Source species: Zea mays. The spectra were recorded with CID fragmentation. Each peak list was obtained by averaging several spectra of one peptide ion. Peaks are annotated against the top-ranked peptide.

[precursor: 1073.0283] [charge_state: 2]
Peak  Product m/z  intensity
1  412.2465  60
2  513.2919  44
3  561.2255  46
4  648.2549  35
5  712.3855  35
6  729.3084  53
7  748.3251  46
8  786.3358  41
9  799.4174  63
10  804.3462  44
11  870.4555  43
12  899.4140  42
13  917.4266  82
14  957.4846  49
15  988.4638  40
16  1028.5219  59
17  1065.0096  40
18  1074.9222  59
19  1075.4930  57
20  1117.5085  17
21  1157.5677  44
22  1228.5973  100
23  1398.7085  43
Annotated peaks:
- 412.2465: y4
- 513.2919: y5
- 712.3855: y7
- 799.4174: y8
- 870.4555: y9
- 957.4846: y10
- 1028.5219: y11
- 1157.5677: y12
- 1228.5973: y13
- 1398.7085: y15
- 561.2255: b5
- 648.2549: b6
- 804.3462: b8
- 917.4266: b9
- 988.4638: b10
- 1117.5085: b11
- 729.3084: b7-H2O
- 786.3358: b8-H2O
- 899.4140: b9-H2O
Proposed sequence: GLC[Carbamidomethyl]TESVGIAEASASAQTPAPK [very strong]
PTMs: carbamidomethylation on C3
Elemental formula: C89H149N25O34S
Share of listed intensity explained: 82%
Bond coverage: 13 of 21
Order not shown by the fragments: G1-E5, A16-Q17, P19-K22